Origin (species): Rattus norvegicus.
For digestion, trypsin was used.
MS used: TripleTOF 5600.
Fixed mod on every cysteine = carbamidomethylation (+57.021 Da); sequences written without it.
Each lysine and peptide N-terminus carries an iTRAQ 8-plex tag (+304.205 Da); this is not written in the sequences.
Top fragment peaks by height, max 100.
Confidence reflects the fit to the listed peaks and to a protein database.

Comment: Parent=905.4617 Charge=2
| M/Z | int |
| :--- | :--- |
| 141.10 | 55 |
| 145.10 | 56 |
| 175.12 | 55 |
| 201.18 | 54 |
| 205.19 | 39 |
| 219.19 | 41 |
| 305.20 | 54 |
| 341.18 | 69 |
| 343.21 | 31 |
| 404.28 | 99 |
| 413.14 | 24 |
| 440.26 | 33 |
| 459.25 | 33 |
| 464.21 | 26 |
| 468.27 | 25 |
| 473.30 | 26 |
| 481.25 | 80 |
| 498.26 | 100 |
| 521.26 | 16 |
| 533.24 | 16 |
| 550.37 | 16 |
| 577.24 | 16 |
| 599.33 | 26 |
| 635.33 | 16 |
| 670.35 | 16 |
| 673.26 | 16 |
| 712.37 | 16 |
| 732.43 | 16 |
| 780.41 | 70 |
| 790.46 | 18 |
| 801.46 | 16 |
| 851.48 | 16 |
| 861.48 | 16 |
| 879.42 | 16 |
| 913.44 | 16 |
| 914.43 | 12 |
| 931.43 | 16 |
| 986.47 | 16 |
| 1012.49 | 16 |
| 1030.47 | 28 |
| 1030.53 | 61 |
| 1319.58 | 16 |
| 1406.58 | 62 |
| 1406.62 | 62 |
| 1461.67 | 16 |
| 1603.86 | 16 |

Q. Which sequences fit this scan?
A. VSSSDVTCATPPER
Chance of being right: 99%

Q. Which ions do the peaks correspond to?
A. 175.12 is y1 | 404.28 is b1 | 473.30 is b2-H2O | 498.26 is y4 | 670.35 is y6 | 780.41 is b5 | 913.44 is y8-H2O | 931.43 is y8 | 1012.49 is y9-H2O | 1319.58 is y12 | 1406.62 is y13

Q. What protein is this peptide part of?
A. Reticulon-4 receptor-like 2 (Rtn4rl2, Q80WD1), residues 281 to 294.